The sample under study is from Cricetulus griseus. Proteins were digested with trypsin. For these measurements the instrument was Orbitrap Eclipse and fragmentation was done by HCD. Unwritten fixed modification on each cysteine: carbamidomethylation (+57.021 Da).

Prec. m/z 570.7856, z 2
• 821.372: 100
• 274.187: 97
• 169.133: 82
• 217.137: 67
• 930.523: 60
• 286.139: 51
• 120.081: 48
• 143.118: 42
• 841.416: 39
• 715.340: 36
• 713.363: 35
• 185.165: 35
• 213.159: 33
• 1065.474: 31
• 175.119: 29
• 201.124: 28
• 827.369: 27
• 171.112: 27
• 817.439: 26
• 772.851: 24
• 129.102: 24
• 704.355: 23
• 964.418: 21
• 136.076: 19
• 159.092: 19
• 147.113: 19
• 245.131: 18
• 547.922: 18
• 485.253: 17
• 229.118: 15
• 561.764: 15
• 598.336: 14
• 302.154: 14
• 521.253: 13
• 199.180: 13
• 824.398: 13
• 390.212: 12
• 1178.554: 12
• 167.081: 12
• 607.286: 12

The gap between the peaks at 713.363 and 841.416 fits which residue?
gap=128.053; residue=glutamine (Q); residue mass=128.059

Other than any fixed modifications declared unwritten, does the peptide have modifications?
None.

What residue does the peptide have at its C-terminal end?
Arginine, R.

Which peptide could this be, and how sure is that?
1. ADIQDIFYR - 99%

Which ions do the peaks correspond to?
120.08: imm. F, 136.08: imm. Y, 175.12: y1, 485.25: y3, 598.34: y4, 713.36: y5, 824.40: y6-NH3, 841.42: y6
Probable second peptide in the scan: IMGLDLPDGGHLTHGYMSDVR (4+), giving 245.13: b2, 274.19: y2, 302.15: b3, 607.29: y5, 827.37: y7, 1065.47: y9